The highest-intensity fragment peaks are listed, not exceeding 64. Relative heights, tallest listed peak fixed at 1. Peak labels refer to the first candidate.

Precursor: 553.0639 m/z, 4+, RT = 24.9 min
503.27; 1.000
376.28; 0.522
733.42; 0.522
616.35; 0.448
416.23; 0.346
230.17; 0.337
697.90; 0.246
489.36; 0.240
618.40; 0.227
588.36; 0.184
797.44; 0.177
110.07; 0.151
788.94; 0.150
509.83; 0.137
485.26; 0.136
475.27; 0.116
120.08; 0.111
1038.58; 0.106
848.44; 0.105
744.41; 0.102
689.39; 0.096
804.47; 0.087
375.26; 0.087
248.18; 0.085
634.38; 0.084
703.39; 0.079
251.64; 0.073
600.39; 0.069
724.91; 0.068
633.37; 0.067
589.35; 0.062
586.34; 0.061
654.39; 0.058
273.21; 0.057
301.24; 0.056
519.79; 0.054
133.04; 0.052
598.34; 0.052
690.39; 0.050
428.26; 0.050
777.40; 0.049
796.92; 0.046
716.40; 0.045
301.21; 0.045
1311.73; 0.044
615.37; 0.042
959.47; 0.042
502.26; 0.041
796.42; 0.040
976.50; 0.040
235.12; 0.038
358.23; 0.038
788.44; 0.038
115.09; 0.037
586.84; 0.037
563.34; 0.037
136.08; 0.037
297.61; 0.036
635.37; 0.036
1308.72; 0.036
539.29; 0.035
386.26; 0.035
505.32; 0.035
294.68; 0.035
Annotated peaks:
110.07 → Imm-H
230.17 → tag ion
235.12 → internal PH
273.21 → a1+
301.21 → b1+
376.28 → y1+
416.23 → b2+
428.26 → internal ASLR
475.27 → a3+
485.26 → b3-H2O+
489.36 → y2+
503.27 → b3+
519.79 → y7++
588.36 → a4+
598.34 → b4-H2O+
600.39 → y3-H2O+
616.35 → b4+
618.40 → y3+
654.39 → y9++
689.39 → y10-NH3++
697.90 → y10++
703.39 → b11++
716.40 → y4-NH3+
724.91 → y11-NH3++
733.42 → y4+
744.41 → b5+
788.44 → y12-H2O++
788.94 → y12-NH3++
796.42 → b13++
796.92 → b13++ iso1
797.44 → y12++
804.47 → y5+
1038.58 → y7+
Top candidate: [TMT6plex]-ADSLQASLRPHADELK[TMT6plex], almost certain, 99%
Chemical formula: C90[13C]8H163N25[15N]2O30
Monoisotopic mass: 2208.2268 Da
Precursor error: -0.1 ppm
Matched intensity: 77%
Bond coverage: 13 of 15
Protein: Apolipoprotein A-IV (APOA4, P06727)
Residues: 172-187
Measured neutral mass: 2208.226 Da
Specificity: one end was not made by the enzyme

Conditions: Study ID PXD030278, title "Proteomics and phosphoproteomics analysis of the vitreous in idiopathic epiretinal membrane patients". The sample under study is from Homo sapiens. Vitreous lysed with protease and phosphatase inhibitors, acetone-precipitated, trypsin-digested, TMT-labelled, high-pH RP fractionated into 9 fractions, IMAC phosphopeptide enrichment; nanoLC-MS/MS on Orbitrap Exploris 480 with FAIMS, DDA HCD. The sample: material: vitreous humor. Proteolysis was carried out with trypsin. Instrument: Orbitrap Exploris 480 (fragmentation by HCD).